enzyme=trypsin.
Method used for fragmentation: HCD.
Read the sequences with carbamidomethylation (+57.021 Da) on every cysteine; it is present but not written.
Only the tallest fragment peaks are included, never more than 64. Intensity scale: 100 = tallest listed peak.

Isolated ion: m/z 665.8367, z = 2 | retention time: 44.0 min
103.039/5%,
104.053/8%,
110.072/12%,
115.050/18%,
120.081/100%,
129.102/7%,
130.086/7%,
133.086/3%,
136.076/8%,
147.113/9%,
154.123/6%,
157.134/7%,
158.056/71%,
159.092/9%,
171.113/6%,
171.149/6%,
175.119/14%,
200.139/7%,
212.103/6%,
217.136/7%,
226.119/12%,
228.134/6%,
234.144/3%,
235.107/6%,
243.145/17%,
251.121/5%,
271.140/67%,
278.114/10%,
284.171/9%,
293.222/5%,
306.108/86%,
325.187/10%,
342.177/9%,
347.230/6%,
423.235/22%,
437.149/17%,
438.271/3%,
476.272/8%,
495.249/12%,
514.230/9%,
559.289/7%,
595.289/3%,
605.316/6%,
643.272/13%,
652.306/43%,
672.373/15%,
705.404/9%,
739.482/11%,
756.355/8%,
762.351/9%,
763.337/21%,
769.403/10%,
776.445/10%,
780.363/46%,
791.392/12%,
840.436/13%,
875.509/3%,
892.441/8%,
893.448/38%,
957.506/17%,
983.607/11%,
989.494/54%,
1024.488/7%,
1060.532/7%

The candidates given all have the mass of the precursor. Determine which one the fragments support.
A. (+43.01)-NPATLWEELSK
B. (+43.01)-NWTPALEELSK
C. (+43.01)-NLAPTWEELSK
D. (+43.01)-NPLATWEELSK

Answer: C

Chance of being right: 0.85
Interpreted peaks:
* 147.11 = y1
* 234.14 = y2
* 347.23 = y3
* 476.27 = y4
* 605.32 = y5
* 791.39 = y6
* 892.44 = y7
* 989.49 = y8
* 495.25 = y8^2
* 1060.53 = y9
* 158.06 = b1
* 271.14 = b2
* 342.18 = b3
* 129.10 = y1-18
* 130.09 = y1-17
* 243.15 = a2
* 514.23 = int(PTWE)
* 643.27 = int(PTWEE)
* 756.36 = int(PTWEEL)
* 159.09 = imm(W)